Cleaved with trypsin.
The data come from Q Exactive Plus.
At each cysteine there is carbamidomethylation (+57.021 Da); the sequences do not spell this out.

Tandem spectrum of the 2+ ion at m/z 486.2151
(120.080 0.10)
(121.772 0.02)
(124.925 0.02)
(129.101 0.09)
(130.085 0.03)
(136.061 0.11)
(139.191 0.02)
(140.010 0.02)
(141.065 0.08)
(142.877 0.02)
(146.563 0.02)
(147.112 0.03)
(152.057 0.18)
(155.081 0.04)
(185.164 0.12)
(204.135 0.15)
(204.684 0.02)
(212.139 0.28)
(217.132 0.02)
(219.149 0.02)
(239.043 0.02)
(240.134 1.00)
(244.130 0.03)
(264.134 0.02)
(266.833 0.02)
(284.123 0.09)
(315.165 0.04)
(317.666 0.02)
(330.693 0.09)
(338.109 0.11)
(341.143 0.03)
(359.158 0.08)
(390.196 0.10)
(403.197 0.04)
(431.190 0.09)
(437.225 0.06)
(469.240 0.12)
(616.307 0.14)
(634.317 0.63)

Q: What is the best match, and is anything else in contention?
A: S(+79.97)AVFPGEGK
Est. probability: 0.99
Other contenders: -

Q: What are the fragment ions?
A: 120.080 -> Imm-F, 129.101 -> y1-H2O, 130.085 -> y1-NH3, 140.010 -> a1, 141.065 -> b2-H3PO4, 147.112 -> y1, 155.081 -> int PG, 204.135 -> y2, 239.043 -> b2, 240.134 -> b3-H3PO4, 244.130 -> y5 2+, 284.123 -> int PGE, 315.165 -> y3-H2O, 317.666 -> y6 2+, 338.109 -> b3, 341.143 -> int PGEG, 390.196 -> y4, 431.190 -> int FPGE, 437.225 -> p-H3PO4 2+, 469.240 -> y5-H2O, 616.307 -> y6-H2O, 634.317 -> y6

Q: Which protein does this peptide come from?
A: Pleckstrin homology domain-containing family A member 6 (PLEKHA6, Q9Y2H5), residues 808 to 816.

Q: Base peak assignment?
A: Peak m/z 240.134 -> b3-H3PO4: the first 3 residues (SAV), charge 1+ after loss of phosphoric acid.

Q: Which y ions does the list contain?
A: y1, y2, y4, y5 and y6.